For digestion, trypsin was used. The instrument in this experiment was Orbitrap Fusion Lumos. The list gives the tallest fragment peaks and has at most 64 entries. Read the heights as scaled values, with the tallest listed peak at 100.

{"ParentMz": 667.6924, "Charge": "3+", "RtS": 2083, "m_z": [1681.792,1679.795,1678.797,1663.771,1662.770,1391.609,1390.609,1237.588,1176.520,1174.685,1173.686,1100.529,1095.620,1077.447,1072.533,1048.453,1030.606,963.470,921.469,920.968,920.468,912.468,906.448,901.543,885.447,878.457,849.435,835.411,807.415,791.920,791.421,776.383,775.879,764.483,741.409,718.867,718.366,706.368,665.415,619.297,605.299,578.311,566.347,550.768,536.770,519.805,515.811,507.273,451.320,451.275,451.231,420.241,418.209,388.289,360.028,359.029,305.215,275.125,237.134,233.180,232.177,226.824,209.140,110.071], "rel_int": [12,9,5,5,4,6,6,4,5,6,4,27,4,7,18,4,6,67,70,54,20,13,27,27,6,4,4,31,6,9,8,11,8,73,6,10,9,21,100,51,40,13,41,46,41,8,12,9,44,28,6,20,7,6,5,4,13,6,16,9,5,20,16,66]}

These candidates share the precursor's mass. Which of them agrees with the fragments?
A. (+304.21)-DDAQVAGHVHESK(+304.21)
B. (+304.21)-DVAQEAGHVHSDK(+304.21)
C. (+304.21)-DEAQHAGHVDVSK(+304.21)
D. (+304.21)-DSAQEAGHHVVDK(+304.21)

D
Per candidate, the matched b and y ions number 4 for A, 7 for B, 5 for C and 22 for D.

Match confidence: 99%
Matched peaks:
110.071 → H immonium
209.140 → int HV-CO
237.134 → int HV
275.125 → int HH
305.215 → intact tag
420.241 → b1+
451.231 → int HVVD
451.275 → y5++
451.320 → y1+
507.273 → b2+
519.805 → y6++
550.768 → b8++
566.347 → y2+
578.311 → b3+
619.297 → b9++
665.415 → y3+
706.368 → b4+
718.366 → b11++
718.867 → b11++ isotope
764.483 → y4+
775.879 → b12++
776.383 → b12++ isotope
791.421 → y12++
791.920 → y12++ isotope
807.415 → a5+
835.411 → b5+
878.457 → a6+
901.543 → y5+
906.448 → b6+
963.470 → b7+
1072.533 → a8+
1095.620 → y7+
1100.529 → b8+
1237.588 → b9+